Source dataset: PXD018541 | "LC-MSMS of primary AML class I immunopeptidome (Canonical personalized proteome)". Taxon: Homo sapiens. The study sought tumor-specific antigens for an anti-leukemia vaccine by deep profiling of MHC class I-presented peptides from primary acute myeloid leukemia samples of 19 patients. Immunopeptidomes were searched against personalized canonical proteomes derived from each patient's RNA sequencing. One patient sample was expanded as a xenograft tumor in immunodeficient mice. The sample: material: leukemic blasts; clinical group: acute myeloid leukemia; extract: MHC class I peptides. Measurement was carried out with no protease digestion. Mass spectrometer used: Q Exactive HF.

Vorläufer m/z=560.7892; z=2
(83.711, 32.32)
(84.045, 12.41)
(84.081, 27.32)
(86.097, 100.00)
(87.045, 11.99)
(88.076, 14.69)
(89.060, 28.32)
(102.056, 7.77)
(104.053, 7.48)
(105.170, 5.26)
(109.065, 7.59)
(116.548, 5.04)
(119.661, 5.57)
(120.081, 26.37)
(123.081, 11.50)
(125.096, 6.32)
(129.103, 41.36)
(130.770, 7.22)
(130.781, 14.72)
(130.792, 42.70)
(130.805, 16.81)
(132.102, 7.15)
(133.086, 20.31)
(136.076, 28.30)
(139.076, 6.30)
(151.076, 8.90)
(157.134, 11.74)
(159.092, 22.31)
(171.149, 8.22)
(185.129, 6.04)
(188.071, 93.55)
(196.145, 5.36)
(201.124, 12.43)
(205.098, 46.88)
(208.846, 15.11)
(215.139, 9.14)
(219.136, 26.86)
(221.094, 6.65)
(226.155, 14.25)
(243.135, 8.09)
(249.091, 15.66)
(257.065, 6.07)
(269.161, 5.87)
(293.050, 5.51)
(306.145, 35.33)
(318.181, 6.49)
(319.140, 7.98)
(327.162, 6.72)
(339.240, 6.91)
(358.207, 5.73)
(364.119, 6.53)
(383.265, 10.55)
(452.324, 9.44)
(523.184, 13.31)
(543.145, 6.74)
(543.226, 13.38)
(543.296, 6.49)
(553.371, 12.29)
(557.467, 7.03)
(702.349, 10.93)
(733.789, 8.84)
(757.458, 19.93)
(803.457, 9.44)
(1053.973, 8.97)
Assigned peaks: Imm-K-NH3 at 84.081; Imm-L/I at 86.097; Imm-M at 104.053; Imm-W at 159.092; y1 at 205.098; a2 at 221.094; b2 at 249.091; y2 at 306.145; internal PKL at 339.240; b3 at 364.119; internal PKLI at 452.324; internal PKLIT at 553.371; b6 at 702.349; y6 at 757.458
Candidate: M[+15.9949]TDPKLITW (confidence 99%)
Modifications: oxidation on M1
Molecular formula: C51H81N11O15S
Theoretical neutral mass: 1119.5634 Da
Backbone bonds with an ion: 5 of 8
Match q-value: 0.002
Neutral mass: 1119.564 Da